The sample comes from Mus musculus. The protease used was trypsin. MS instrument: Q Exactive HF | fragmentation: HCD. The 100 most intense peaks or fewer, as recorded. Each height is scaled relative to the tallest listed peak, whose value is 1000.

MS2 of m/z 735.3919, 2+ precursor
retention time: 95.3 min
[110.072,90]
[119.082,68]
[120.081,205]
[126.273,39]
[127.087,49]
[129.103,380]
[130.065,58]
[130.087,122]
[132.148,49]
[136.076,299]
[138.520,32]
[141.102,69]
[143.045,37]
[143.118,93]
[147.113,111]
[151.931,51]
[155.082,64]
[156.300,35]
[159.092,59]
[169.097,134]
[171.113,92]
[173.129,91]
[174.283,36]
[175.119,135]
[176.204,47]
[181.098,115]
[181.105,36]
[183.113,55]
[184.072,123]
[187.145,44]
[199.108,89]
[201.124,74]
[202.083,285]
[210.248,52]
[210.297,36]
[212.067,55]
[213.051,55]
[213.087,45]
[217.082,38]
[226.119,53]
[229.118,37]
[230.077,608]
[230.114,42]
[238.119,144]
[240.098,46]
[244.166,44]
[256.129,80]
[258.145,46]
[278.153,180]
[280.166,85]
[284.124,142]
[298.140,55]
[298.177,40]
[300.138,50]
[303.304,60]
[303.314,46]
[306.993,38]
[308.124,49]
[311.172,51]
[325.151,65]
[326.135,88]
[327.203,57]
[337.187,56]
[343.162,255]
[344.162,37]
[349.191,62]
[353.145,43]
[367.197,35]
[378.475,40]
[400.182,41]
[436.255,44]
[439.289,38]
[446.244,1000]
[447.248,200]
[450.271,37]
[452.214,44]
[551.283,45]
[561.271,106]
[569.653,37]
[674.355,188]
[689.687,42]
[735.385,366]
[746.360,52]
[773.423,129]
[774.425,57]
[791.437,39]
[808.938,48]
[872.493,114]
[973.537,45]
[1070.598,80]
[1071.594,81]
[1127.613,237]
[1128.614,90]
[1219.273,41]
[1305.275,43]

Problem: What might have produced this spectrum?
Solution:
* NDIGPTVVLDPAMK | 0.99

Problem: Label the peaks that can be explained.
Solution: internal-GP-CO (127.087); y1-H2O (129.103); y1-NH3 (130.087); internal-PA-CO (141.102); internal-IG-CO (143.118); y1 (147.113); internal-GP (155.082); internal-PA (169.097); internal-IG (171.113); internal-TV-CO (173.129); internal-PT-H2O (181.098); internal-TV-H2O (183.113); internal-PT (199.108); internal-TV (201.124); a2 (202.083); b2-H2O (212.067); b2-NH3 (213.051); internal-DP (213.087); internal-DI (229.118); b2 (230.077); internal-GPT-H2O (238.119); internal-GPT (256.129); y2 (278.153); internal-PTV-H2O (280.166); internal-DPA (284.124); internal-PTV (298.177); internal-PAM (300.138); b3-H2O (325.151); b3-NH3 (326.135); b3 (343.162); b3 isotope (344.162); y3 (349.191); b4 (400.182); y4 (446.244); y4 isotope (447.248); y5 (561.271); y6 (674.355); p 2+ (735.385); y7 (773.423); y7 isotope (774.425); y8 (872.493); y9 (973.537); y10 (1070.598); y10 isotope (1071.594); y11 (1127.613); y11 isotope (1128.614)

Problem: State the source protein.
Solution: Leucine-rich repeat serine/threonine-protein kinase 2 (Lrrk2, Q5S006), residues 1068 to 1081.

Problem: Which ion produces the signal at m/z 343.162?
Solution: At m/z 343.162 the ion is b3, which denotes the first 3 residues (NDI), charge 1+.

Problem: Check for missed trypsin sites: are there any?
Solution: Zero missed sites.

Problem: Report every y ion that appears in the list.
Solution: y1, y2, y3, y4, y5, y6, y7, y8, y9, y10 and y11.